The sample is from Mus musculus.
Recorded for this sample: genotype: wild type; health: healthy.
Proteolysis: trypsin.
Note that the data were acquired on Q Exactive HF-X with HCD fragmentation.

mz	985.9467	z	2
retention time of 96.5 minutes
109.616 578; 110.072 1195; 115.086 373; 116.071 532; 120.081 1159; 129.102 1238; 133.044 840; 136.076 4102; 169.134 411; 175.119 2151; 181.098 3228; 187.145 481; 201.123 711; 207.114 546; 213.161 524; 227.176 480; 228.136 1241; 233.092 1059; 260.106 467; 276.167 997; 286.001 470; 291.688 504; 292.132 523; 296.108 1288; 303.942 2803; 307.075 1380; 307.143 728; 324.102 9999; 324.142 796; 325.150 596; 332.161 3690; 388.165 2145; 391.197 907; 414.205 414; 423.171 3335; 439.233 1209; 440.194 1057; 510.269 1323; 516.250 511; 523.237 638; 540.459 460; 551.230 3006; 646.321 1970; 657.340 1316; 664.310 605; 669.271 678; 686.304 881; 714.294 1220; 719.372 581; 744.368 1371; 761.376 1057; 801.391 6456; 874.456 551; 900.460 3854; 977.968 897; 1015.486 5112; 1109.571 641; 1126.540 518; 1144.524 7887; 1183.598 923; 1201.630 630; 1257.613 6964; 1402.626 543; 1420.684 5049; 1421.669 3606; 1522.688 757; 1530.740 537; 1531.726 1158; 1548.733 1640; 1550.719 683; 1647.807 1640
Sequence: YC[Carbamidomethyl]VQYLEDVGSFAYTR
Confidence: high, 90%
Competing matches: none in contention
Modified residues: carbamidomethylation on C2
Monoisotopic mass: 1969.8880 Da
Precursor error: -4.6 ppm
Share of listed intensity explained: 65%
Bond coverage: 14 of 15
Protein's organism: Mus musculus
Neutral mass: 1969.879 Da
Order taken from the database: Y1-C2
Ions assigned:
120.081 F immonium
133.044 C(cam) immonium
136.076 Y immonium
175.119 y1
228.136 internal VQ
260.106 internal C[Carbamidomethyl]V
276.167 y2
292.132 internal QY
296.108 a2
324.102 b2
388.165 internal C[Carbamidomethyl]VQ
391.197 internal VQY
423.171 b3
439.233 y3
510.269 y4
523.237 a4
551.230 b4
657.340 y5
714.294 b5
744.368 y6
801.391 y7
900.460 y8
1015.486 y9
1144.524 y10
1257.613 y11
1420.684 y12
1548.733 y13
1647.807 y14